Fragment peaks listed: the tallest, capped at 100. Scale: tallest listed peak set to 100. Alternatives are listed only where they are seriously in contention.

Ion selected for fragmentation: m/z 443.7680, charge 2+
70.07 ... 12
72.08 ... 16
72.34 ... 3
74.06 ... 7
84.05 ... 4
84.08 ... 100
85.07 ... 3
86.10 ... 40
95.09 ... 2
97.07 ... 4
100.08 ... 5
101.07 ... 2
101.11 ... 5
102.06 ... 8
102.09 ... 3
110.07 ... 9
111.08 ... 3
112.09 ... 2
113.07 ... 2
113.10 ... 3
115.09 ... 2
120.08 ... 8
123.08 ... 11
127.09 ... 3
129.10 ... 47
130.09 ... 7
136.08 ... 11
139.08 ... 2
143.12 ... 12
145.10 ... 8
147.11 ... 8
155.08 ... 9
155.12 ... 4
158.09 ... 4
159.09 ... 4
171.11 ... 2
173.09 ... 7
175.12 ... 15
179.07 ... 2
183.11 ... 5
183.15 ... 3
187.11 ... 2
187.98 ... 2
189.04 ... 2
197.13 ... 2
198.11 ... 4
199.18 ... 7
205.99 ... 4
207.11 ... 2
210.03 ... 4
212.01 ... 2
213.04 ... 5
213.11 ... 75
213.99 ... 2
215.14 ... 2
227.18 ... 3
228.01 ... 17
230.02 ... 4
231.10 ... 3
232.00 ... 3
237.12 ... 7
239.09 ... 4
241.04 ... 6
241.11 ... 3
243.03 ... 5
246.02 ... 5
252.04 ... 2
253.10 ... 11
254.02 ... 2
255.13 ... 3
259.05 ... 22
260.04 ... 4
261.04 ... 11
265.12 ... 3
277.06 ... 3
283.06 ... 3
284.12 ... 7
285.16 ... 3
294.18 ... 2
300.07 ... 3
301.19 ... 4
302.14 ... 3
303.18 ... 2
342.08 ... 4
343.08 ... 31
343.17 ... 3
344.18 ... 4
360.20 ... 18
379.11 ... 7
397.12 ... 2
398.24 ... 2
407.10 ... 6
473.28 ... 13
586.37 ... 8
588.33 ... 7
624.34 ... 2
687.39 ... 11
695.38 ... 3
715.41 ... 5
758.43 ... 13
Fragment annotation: 72.08 imm V, 84.08 imm K-NH3, 86.10 imm L/I, 101.11 a1, 112.09 imm R-NH3, 158.09 y1-NH3, 159.09 imm W, 175.12 y1, 183.11 b2-NH3, 344.18 y2-NH3, 588.33 y4, 687.39 y5, 695.38 b6-NH3, 758.43 y6
Call: KAVNLWR, probability 95%
Mods: none
Formula: C41H67N13O9
Calculated mass: 885.5185 Da
Share of listed intensity explained: 28%
Bond coverage: 4 of 6
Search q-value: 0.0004
From protein: Putative Mercuric reductase (NITMOv2_1011, A0A0K2G917)
Precursor neutral mass: 885.521 Da
Order not fixed by the main ion series: N4-W6

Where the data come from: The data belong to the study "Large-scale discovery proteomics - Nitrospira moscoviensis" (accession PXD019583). Taxon: Nitrospira moscoviensis. Sample conditions: strain: M-1; genome: NZ_CP011801.1; material: cells; medium: NOB mineral salts medium with nitrite; setting: membrane bioreactor, steady state; extract: membrane protein fraction (DDM solubilised). The proteins underwent trypsin digestion. Mass spectrometer used: Q Exactive.